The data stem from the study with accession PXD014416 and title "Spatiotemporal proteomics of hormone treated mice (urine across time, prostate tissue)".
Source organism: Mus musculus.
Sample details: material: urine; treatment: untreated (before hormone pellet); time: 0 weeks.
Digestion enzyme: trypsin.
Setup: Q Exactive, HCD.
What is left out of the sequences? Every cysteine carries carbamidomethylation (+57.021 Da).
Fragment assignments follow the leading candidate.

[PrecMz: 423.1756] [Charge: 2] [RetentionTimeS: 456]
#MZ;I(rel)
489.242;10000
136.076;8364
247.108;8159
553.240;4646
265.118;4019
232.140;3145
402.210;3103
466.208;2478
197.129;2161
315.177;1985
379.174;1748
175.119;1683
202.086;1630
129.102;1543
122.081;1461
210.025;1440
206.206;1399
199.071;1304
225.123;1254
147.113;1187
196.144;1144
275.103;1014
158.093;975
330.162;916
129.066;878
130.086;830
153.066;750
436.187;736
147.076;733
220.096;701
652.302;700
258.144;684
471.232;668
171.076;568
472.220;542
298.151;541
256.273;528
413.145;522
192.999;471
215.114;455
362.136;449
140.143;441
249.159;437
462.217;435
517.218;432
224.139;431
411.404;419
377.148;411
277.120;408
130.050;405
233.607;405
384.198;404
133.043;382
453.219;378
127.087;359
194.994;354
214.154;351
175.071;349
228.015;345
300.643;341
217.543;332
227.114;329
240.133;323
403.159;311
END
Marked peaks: y1 +R at 175.119 | y2 +G at 232.140 | y3 +M[Oxidation] at 379.174 | y4 +S at 466.208 | y4++ at 233.607 | y5 +S at 553.240 | y1-NH3 at 158.093 | y2-NH3 at 215.114 | y3-CH4SO at 315.177 | y4-CH4SO at 402.210 | y5-CH4SO at 489.242 | y6-CH4SO at 652.302 | b2-H2O at 275.103 | b3-H2O at 362.136 | a2 at 265.118 | immonium Y at 136.076
Candidate: EYSSM[Oxidation]GR 0.99
Modified residues: oxidation on M5
Molecular formula: C33H52N10O14S
Error: -2.2 ppm
Explained intensity: 52%
Peptide ends: one end was not made by the enzyme
Stretches of unproven order: E1-Y2